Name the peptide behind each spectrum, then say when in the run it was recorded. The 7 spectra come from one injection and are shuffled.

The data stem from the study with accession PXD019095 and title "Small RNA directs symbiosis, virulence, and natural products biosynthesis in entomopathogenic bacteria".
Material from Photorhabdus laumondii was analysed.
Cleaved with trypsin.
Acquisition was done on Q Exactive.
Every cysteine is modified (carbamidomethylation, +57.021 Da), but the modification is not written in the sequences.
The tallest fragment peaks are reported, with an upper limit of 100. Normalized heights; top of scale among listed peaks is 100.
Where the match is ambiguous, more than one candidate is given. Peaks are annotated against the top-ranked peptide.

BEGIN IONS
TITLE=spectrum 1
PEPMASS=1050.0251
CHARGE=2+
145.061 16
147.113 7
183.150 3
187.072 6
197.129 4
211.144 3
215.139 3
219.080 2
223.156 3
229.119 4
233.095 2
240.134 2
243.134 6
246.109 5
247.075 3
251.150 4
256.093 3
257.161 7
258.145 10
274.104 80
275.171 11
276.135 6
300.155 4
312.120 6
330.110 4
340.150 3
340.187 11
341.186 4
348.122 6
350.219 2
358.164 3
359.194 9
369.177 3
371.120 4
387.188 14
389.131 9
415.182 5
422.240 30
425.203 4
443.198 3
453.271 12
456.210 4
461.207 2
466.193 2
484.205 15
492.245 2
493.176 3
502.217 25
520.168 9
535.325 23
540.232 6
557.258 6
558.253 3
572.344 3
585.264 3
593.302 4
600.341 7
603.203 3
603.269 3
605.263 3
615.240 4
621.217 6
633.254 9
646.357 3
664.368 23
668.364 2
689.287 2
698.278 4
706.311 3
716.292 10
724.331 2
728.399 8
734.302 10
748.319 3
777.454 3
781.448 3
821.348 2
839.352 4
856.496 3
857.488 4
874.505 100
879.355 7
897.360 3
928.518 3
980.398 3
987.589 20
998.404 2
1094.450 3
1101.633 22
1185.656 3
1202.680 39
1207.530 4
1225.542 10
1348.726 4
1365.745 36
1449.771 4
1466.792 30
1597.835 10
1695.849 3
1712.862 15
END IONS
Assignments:
147.113: y1
275.171: y2
422.240: y3
535.325: y4
664.368: y5
777.454: y6
874.505: y7
987.589: y8
1101.633: y9
1202.680: y10
1365.745: y11
1466.792: y12
1597.835: y13
1712.862: y14
145.061: b2
274.104: b3
387.188: b4
502.217: b5
633.254: b6
734.302: b7
897.360: b8
1225.542: b11
257.161: y2-H2O
258.145: y2-NH3
646.357: y5-H2O
856.496: y7-H2O
1185.656: y10-NH3
1348.726: y11-NH3
1449.771: y12-NH3
256.093: b3-H2O
369.177: b4-H2O
484.205: b5-H2O
615.240: b6-H2O
716.292: b7-H2O
879.355: b8-H2O
980.398: b9-H2O
1094.450: b10-H2O
1207.530: b11-H2O
246.109: a3
359.194: a4
605.263: a6
706.311: a7
183.150: int. LP-CO
187.072: int. GE
211.144: int. LP
215.139: int. EI-CO
219.080: int. DM-CO
229.119: int. ID
233.095: int. MT
243.134: int. EI
247.075: int. DM
276.135: int. FQ
300.155: int. GEI
330.110: int. DMT-H2O
340.150: int. EID-H2O
340.187: int. PIE
348.122: int. DMT
358.164: int. EID
415.182: int. GEID
453.271: int. LPIE
461.207: int. IDMT
492.245: int. YTNL
600.341: int. PIELF
728.399: int. PIELFQ
341.186: int. PIE iso1
Peptide call: SGEIDMTYTNLPIELFQK
Conf.: secure, 99%
Could also be: n/a
RT (min): 70.6

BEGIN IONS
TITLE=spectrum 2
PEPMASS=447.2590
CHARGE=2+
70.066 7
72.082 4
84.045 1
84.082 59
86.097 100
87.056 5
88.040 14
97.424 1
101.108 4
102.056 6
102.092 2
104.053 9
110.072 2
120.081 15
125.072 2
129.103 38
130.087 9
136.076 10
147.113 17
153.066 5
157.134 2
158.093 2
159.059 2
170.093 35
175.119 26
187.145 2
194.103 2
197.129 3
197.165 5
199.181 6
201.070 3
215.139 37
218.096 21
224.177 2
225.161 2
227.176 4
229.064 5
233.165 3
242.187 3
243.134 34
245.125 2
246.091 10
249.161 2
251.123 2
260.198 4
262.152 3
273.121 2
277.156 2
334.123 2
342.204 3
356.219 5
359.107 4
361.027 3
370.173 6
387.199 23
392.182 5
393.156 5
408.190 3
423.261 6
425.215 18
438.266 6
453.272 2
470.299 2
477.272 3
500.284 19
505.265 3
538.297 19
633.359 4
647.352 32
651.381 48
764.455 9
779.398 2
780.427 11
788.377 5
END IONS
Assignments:
175.119: y1
262.152: y2
425.215: y3
538.297: y4
651.381: y5
780.427: y6
243.134: b2
356.219: b3
158.093: y1-NH3
245.125: y2-NH3
408.190: y3-NH3
215.139: a2
199.181: int. LI-CO
227.176: int. LI
249.161: int. IY-CO
277.156: int. IY
477.272: int. LIYS
84.045: Imm-E-H2O
86.097: Imm-L/I
102.056: Imm-E
136.076: Imm-Y
Peptide call: LELIYSR
Conf.: secure, 99%
Could also be: n/a
Likely co-fragmented peptide: KLLDYLK (2+), giving y1 147.113, b2 242.187, y2 260.198, y3 423.261, b4 470.299, b5 633.359, y6 764.455
RT (min): 33.9

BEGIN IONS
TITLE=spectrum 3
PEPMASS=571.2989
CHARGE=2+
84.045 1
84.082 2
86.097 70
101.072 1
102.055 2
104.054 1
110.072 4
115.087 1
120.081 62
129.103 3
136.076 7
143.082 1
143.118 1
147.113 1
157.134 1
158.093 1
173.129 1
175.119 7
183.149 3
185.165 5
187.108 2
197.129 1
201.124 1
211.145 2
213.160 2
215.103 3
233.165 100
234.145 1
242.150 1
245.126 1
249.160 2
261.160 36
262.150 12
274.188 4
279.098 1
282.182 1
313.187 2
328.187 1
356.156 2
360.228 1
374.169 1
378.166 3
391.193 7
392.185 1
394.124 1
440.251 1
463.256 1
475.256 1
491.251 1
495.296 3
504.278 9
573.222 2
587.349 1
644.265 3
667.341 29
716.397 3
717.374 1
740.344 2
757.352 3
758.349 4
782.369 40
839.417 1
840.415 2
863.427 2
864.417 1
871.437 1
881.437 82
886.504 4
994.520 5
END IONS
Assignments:
175.119: y1
262.150: y2
391.193: y3
504.278: y4
667.341: y5
782.369: y6
881.437: y7
994.520: y8
261.160: b2
360.228: b3
475.256: b4
158.093: y1-NH3
245.126: y2-NH3
374.169: y3-NH3
863.427: y7-H2O
864.417: y7-NH3
233.165: a2
185.165: int. IV-CO
187.108: int. VD-CO
213.160: int. IV
215.103: int. VD
279.098: int. DY
328.187: int. IVD
378.166: int. VDY
392.185: int. DYI
491.251: int. IVDY
84.045: Imm-E-H2O
86.097: Imm-L/I
102.055: Imm-E
120.081: Imm-F
136.076: Imm-Y
Peptide call: FIVDYIESR
Conf.: secure, 99%
Could also be: n/a
Likely co-fragmented peptide: DRGEDALIVYDDLSK (3+), giving y1 147.113, y2 234.145, b5 573.222, b6 644.265, y6 740.344, b7 757.352, y7 839.417
RT (min): 46.2

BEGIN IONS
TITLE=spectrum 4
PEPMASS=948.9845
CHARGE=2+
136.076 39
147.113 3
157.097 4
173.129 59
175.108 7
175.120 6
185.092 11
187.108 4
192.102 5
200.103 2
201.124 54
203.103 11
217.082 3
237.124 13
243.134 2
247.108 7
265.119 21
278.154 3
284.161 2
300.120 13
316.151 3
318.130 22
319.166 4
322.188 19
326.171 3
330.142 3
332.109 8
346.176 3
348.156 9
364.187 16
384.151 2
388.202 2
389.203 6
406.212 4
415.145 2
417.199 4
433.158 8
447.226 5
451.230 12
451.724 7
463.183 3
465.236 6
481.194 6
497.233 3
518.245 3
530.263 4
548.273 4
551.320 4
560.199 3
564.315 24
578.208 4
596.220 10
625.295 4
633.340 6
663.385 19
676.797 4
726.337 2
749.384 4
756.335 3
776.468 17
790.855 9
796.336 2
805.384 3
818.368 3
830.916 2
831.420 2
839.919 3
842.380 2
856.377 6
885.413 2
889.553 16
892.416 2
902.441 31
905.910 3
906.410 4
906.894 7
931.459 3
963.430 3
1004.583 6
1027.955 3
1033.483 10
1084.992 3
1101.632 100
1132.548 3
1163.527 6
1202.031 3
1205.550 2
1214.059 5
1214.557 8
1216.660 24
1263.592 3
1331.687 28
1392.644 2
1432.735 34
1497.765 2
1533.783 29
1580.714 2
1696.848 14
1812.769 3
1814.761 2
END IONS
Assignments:
175.120: y1
322.188: y2
451.230: y3
564.315: y4
663.385: y5
776.468: y6
889.553: y7
1004.583: y8
1101.632: y9
551.320: y9 2+
1216.660: y10
1331.687: y11
1432.735: y12
1533.783: y13
1696.848: y14
201.124: b2
364.187: b3
465.236: b4
796.336: b7
839.919: y14-H2O 2+
346.176: b3-H2O
447.226: b4-H2O
548.273: b5-H2O
173.129: a2
175.108: int. TT-CO
185.092: int. TT-H2O
203.103: int. TT
217.082: int. TD
237.124: int. YT-CO
243.134: int. LE
247.108: int. YT-H2O
265.119: int. YT
300.120: int. TTD-H2O
318.130: int. TTD
326.171: int. PDL
332.109: int. TDD
433.158: int. TTDD
481.194: int. YTTD
136.076: Imm-Y
Peptide call: TVYTTDDPDLLVLEFR
Conf.: secure, 99%
Could also be: n/a
RT (min): 68.0

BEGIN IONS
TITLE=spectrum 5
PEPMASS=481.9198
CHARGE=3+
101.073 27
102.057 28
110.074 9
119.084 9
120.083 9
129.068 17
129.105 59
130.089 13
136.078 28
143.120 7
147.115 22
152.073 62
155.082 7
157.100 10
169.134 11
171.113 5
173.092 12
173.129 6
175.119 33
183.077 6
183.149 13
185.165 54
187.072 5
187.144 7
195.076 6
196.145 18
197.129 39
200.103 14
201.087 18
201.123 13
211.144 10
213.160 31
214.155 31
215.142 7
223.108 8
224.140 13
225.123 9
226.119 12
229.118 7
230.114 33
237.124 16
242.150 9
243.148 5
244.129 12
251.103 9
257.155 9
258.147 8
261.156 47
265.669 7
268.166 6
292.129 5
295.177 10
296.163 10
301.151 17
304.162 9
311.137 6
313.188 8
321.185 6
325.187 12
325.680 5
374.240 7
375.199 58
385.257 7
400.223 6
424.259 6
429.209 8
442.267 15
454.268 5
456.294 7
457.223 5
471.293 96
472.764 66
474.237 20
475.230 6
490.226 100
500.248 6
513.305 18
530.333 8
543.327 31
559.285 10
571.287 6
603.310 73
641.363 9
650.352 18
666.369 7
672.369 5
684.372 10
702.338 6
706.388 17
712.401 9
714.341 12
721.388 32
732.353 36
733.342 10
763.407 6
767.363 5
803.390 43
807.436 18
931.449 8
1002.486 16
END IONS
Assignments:
175.119: y1
304.162: y2
375.199: y3
490.226: y4
603.310: y5
732.353: y6
803.390: y7
931.449: y8
1002.486: y9
213.160: b2
442.267: b4
513.305: b5
641.363: b6
712.401: b7
714.341: y6-H2O
457.223: y8-H2O 2+
424.259: b4-H2O
185.165: a2
301.151: int. TQA
400.223: int. VTQA
429.209: int. TQAQ
101.073: Imm-Q
102.057: Imm-E
Peptide call: IVTQAQAEIDAER
Conf.: secure, 99%
Could also be: n/a
Likely co-fragmented peptide: GVTYSAPLR (2+), giving b2 157.100, b3 258.147, y3 385.257, y4 456.294, y5 543.327, y6 706.388, y7 807.436
RT (min): 24.3

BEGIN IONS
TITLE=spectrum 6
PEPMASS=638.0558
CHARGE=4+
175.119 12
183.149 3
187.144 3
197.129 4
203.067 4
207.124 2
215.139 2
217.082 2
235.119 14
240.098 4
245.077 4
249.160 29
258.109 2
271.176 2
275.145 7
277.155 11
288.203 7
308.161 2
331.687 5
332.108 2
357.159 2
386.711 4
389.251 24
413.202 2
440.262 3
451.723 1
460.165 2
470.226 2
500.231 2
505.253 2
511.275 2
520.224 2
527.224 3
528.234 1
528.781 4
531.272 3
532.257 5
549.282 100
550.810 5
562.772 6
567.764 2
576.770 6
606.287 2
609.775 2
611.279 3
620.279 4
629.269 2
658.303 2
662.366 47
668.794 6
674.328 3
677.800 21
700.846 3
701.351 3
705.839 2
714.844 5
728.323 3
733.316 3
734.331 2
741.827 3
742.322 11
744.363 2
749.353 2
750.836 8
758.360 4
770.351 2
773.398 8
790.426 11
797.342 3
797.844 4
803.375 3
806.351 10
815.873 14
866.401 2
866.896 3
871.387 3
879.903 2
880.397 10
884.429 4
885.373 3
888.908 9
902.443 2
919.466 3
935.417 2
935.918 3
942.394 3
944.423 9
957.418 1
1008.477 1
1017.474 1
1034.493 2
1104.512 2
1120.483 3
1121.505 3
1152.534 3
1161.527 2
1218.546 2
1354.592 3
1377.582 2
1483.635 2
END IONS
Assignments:
175.119: y1
288.203: y2
389.251: y3
549.282: y4
275.145: y4 2+
662.366: y5
331.687: y5 2+
790.426: y6
919.466: y7
1034.493: y8
277.155: b2
674.328: b5
803.375: b6
1161.527: b9
1218.546: b10
609.775: b10 2+
658.303: b11 2+
714.844: b12 2+
758.360: b13 2+
815.873: b14 2+
880.397: b15 2+
944.423: b16 2+
271.176: y2-NH3
531.272: y4-H2O
532.257: y4-NH3
773.398: y6-NH3
386.711: y6-H2O 2+
902.443: y7-NH3
451.723: y7-NH3 2+
1017.474: y8-NH3
705.839: b12-H2O 2+
749.353: b13-H2O 2+
871.387: b15-H2O 2+
935.417: b16-H2O 2+
935.918: b16-NH3 2+
249.160: a2
187.144: int. TI-CO
197.129: int. TI-H2O
203.067: int. SD
207.124: int. PH-CO
215.139: int. TI
217.082: int. DE-CO
235.119: int. PH
240.098: int. EQ-H2O
245.077: int. DE
258.109: int. EQ
332.108: int. SDE
413.202: int. PLSD
460.165: int. SDEQ
527.224: int. PHYE
770.351: int. PHYEKD
528.234: int. PHYE iso1
Peptide call: YLPHYEKDDGPLSDEQICTIR
Conf.: secure, 99%
Could also be: n/a
RT (min): 36.3

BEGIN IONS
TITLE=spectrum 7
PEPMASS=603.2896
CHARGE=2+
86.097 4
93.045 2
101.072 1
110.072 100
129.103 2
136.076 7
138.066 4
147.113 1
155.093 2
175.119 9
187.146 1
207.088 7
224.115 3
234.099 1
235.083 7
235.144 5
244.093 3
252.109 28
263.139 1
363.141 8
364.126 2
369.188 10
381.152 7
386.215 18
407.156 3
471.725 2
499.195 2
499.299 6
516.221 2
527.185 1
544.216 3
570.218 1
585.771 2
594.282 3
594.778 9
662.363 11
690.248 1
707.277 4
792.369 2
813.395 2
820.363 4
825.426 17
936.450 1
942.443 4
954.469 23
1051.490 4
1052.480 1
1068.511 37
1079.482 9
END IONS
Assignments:
175.119: y1
386.215: y3
499.299: y4
662.363: y5
825.426: y6
954.469: y7
1068.511: y8
252.109: b2
381.152: b3
544.216: b4
707.277: b5
820.363: b6
369.188: y3-NH3
936.450: y7-H2O
1051.490: y8-NH3
234.099: b2-H2O
235.083: b2-NH3
363.141: b3-H2O
364.126: b3-NH3
527.185: b4-NH3
690.248: b5-NH3
224.115: a2
516.221: a4
792.369: a6
594.282: prec-H2O 2+
594.778: prec-NH3 2+
244.093: int. NE
407.156: int. NEY
570.218: int. NEYY
86.097: Imm-L/I
110.072: Imm-H
136.076: Imm-Y
1052.480: y8-NH3 iso1
Peptide call: HNEYYIPNR
Conf.: secure, 99%
Could also be: n/a
RT (min): 19.9